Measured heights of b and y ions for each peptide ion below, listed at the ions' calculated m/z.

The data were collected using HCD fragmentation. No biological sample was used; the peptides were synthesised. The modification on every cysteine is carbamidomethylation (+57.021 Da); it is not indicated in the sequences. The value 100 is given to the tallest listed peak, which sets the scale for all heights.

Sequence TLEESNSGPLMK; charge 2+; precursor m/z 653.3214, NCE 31
147.113 12 y1
215.139 61 b2
278.153 12 y2
344.182 11 b3
488.290 21 y4
545.312 22 y5
632.344 22 y6
746.387 14 y7
833.419 50 y8
962.461 42 y9
1091.504 100 y10

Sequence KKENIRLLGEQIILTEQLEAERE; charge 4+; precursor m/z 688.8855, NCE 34
129.102 82 b2++
148.060 54 y1
304.162 9 y2
433.204 8 y3
437.258 5 b11+++
504.241 36 y4
591.354 10 b10++
633.284 51 y5
655.383 82 b11++
711.925 100 b12++
746.368 30 y6
768.467 44 b13++
769.468 14 b6
786.417 5 y13++
825.009 20 b14++
874.427 18 y7
875.533 5 b15++
940.054 9 b16++
1003.469 11 y8
1004.083 9 b17++
1104.517 13 y9
1217.601 6 y10

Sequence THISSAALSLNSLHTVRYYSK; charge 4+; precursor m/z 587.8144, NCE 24
199.108 1 y3++
234.145 1 y2
239.114 16 b2
334.672 7 b7++
352.198 7 b3
391.214 9 b8++
434.730 11 b9++
439.230 2 b4
456.574 3 y11+++
458.748 2 y7++
494.268 5 y12+++
523.279 28 y13+++
526.262 3 b5
527.277 5 y8++
548.293 1 b11++
560.974 17 y14+++
583.819 44 y9++
584.653 6 y15+++
591.809 2 b12++
597.299 17 b6
608.332 2 y16+++
627.336 14 y10++
637.343 2 y17+++
651.350 1 b18+++
666.353 10 y18+++
668.336 71 b7
684.357 63 y11++
704.048 12 y19+++
716.373 3 y5
740.899 35 y12++
767.405 3 b15++
781.420 13 b8
784.415 100 y13++
815.441 3 y6
840.957 19 y14++
868.452 8 b9
876.476 6 y15++
911.994 2 y16++
955.510 5 y17++
981.536 1 b10
999.026 1 y18++

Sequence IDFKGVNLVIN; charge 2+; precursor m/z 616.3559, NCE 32
133.061 91 y1
229.118 35 b2
246.145 87 y2
387.711 19 b7++
444.253 14 b8++
504.282 6 b4
561.303 4 b5
660.372 24 b6
774.414 64 b7
887.499 100 b8
986.567 71 b9

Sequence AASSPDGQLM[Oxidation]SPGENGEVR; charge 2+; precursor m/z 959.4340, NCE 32
143.081 12 b2
175.119 14 y1
230.114 7 b3
274.187 18 y2
317.146 5 b4
403.230 2 y3
414.198 2 b5
460.251 12 y4
529.225 3 b6
574.294 20 y5
695.325 2 y13++
703.337 4 y6
714.305 5 b8
760.358 12 y7
801.365 50 y15++
827.389 5 b9
844.881 12 y16++
857.411 100 y8
944.443 79 y9
1091.479 38 y10
1204.563 29 y11
1332.621 4 y12
1389.643 11 y13
1601.722 12 y15

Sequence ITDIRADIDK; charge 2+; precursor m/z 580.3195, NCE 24
147.113 50 y1
215.139 14 b2
262.140 28 y2
330.166 9 b3
375.224 59 y3
415.740 100 y7++
473.254 16 y8++
523.777 35 y9++
785.415 76 b7
830.473 22 y7
898.499 35 b8
945.500 31 y8
1013.526 96 b9
1046.548 22 y9

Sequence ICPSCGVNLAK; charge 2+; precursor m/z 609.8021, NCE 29
147.113 7 y1
218.150 2 y2
274.122 32 b2
445.277 4 y4
473.245 44 y9++
553.260 12 y10++
601.367 1 y6
761.397 9 y7
848.429 6 y8
945.482 100 y9

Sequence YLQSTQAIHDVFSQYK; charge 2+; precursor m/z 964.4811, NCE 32
147.113 26 y1
277.155 51 b2
310.176 61 y2
405.213 45 b3
438.235 13 y3
492.245 11 b4
512.248 4 y8++
525.267 56 y4
568.790 1 y9++
593.293 8 b5
604.309 4 y10++
628.817 2 b11++
668.338 4 y11++
672.335 43 y5
702.351 3 b12++
718.862 15 y12++
721.352 7 b6
745.867 3 b13++
762.378 22 y13++
771.404 35 y6
792.389 17 b7
809.897 5 b14++
826.407 31 y14++
882.949 16 y15++
886.430 42 y7
905.473 6 b8
1023.489 100 y8
1042.532 9 b9
1136.573 39 y9
1157.559 17 b10
1207.611 43 y10
1256.627 17 b11
1335.669 18 y11
1403.695 12 b12
1436.717 20 y12
1490.727 5 b13
1523.749 36 y13
1618.786 6 b14
1651.807 5 y14
1781.849 3 b15

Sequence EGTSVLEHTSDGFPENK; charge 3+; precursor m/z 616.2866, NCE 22
147.113 1 y1
187.071 2 b2
244.129 5 y4++
261.156 3 y2
288.119 2 b3
317.663 1 y5++
346.174 1 y6++
375.151 1 b4
390.198 1 y3
403.688 1 y7++
427.206 1 b8++
447.204 1 y8++
474.219 1 b5
477.730 1 b9++
487.251 21 y4
497.727 1 y9++
521.246 1 b10++
566.257 9 y10++
578.759 1 b11++
587.304 1 b6
630.778 19 y11++
634.320 2 y5
680.804 1 b13++
687.320 100 y12++
691.341 6 y6
736.854 19 y13++
780.370 16 y14++
793.852 1 b15++
806.368 5 y7
830.894 5 y15++
859.405 3 y16++
893.400 2 y8
994.448 2 y9
1131.506 1 y10

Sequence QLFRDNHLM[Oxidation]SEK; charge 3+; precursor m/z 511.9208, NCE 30
147.113 68 y1
242.150 9 b2
312.157 25 y5++
363.187 26 y3
380.687 32 y6++
437.708 64 y7++
456.228 34 b7++
510.223 45 y4
512.770 8 b8++
586.287 21 b9++
623.307 52 y5
629.803 9 b10++
646.806 100 y10++
660.346 39 b5
694.325 30 b11++
703.348 49 y11++
774.389 31 b6

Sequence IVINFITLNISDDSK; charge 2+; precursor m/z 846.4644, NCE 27
147.113 2 y1
213.160 66 b2
234.145 6 y2
326.244 13 b3
349.172 4 y3
440.287 12 b4
464.199 7 y4
551.231 24 y5
587.355 30 b5
626.825 1 y11++
664.315 12 y6
683.846 2 y12++
700.439 7 b6
740.388 8 y13++
778.358 39 y7
789.922 2 y14++
801.487 4 b7
891.442 30 y8
914.571 2 b8
992.490 100 y9
1028.614 2 b9
1105.573 74 y10
1141.698 4 b10
1252.642 37 y11
1366.685 52 y12
1479.769 31 y13
1578.837 2 y14

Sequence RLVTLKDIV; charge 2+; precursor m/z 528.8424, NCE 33
118.086 3 y1
231.170 10 y2
356.247 1 b6++
369.261 4 b3
413.761 100 b7++
470.303 44 b8++
470.309 44 b4
474.292 3 y4
583.393 30 b5
711.488 30 b6
826.515 45 b7
939.599 1 b8

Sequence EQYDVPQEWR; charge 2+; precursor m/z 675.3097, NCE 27
175.119 2 y1
258.108 13 b2
358.180 5 y5++
361.198 6 y2
407.714 1 y6++
421.172 1 b3
490.241 2 y3
536.199 3 b4
546.759 1 y8++
610.788 1 y9++
618.299 2 y4
635.267 3 b5
715.352 100 y5
732.320 1 b6
814.421 12 y6
929.448 14 y7
989.421 1 b8
1092.511 22 y8

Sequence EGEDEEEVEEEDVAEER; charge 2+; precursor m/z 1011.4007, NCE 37
175.119 49 y1
187.071 27 b2
304.162 59 y2
316.114 9 b3
431.141 14 b4
433.204 18 y3
504.241 45 y4
560.183 9 b5
603.310 100 y5
689.226 6 b6
718.337 36 y6
818.269 4 b7
847.379 35 y7
976.422 56 y8
1105.464 97 y9
1204.533 66 y10
1333.575 38 y11
1462.618 23 y12
1591.661 5 y13
1706.688 4 y14